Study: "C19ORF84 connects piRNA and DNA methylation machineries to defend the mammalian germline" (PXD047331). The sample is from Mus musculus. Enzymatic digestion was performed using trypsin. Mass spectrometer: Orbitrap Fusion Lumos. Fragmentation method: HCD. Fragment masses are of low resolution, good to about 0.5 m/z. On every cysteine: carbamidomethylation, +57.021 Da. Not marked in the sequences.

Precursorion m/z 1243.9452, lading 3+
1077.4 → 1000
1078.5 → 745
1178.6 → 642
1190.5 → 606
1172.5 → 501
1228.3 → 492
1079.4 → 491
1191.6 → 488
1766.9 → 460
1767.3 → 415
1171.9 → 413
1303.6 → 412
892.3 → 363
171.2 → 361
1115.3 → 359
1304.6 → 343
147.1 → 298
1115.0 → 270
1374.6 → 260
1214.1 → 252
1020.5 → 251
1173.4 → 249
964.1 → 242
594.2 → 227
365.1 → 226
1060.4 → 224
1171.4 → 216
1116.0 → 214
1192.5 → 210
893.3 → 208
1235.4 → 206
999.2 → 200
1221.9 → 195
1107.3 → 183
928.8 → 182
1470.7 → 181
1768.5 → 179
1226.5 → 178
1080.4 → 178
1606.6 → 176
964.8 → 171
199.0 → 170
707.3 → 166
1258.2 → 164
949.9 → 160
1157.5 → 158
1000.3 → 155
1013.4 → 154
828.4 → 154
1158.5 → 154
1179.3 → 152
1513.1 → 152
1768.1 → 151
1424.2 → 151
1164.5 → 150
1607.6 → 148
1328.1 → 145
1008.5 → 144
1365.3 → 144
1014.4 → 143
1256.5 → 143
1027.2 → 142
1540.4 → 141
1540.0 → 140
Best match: VVPENLGLQEGTHELCYNAACALIGQGQLTQAM[Oxidation]K 90%
Formula: C158H257N45O53S3
Monoisotopic mass: 3728.7961 Da
Precursor error: +4.7 ppm
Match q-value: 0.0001
Organism: Mus musculus
Neutral mass: 3728.814 Da
Interpreted peaks: y1 = 147.1, a2 = 171.2, b2 = 199.0, y3 = 365.1, y5 = 594.2, y6 = 707.3, y8 = 892.3, y8 13C = 893.3, y9 = 1020.5, y10-17 = 1060.4, y10 = 1077.4, y10 13C = 1078.5, y11-18 = 1172.5, y11-18 13C = 1173.4, y21^2 or b21^2 = 1178.6, y11 = 1190.5, y11 13C = 1191.6, b22^2 = 1214.1, y12 = 1303.6, y12 13C = 1304.6, y13 or b13 = 1374.6, y28^2 = 1540.0